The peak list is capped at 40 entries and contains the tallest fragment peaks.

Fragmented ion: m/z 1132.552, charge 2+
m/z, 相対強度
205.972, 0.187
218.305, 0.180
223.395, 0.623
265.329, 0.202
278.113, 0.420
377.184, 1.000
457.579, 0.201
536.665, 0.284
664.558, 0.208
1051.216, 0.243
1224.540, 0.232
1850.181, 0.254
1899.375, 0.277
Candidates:
* NYVINWIDEGLQEWDITR (60%)
Fragment assignments: b2 at 278.113, b3 at 377.184

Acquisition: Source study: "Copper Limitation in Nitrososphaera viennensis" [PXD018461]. Organism of origin: Nitrososphaera viennensis EN76. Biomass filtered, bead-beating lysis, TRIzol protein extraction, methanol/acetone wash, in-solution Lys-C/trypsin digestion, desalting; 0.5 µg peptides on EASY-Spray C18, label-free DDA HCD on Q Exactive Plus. Sample details: strain: EN76; material: cells; treatment: copper limitation (TETA chelator); time: 13 days; extract: TRIzol protein extract. Digestion was done with trypsin. MS/MS acquired on Q Exactive Plus. Processing: isotope clusters collapsed and converted to charge 1; other peaks left as measured.